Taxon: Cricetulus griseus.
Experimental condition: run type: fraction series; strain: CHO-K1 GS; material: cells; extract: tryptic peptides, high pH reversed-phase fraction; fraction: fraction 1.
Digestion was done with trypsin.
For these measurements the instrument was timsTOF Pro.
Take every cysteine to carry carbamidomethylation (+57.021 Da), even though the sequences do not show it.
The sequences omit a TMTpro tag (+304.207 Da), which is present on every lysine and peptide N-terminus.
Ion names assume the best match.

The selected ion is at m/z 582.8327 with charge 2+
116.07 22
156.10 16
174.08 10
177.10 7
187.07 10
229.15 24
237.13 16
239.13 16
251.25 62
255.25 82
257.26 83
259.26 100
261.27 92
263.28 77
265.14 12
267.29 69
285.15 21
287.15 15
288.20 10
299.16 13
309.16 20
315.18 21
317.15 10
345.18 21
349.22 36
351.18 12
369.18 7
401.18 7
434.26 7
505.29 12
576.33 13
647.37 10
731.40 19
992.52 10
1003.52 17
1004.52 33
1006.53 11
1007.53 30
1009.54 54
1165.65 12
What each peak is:
y2 +IR: 288.20
y7: 731.40
b1 +E: 434.26
b2 +A: 505.29
b3 +A: 576.33
b4 +A: 647.37
Likeliest peptide: EAAATEIR, fairly confident, 90%
Mods: only the fixed ones
Precursor error: +3.2 ppm
Explained intensity: 6%
Bonds covered: 5 of 7
Residues whose order the peaks leave open: T5-E6, I7-R8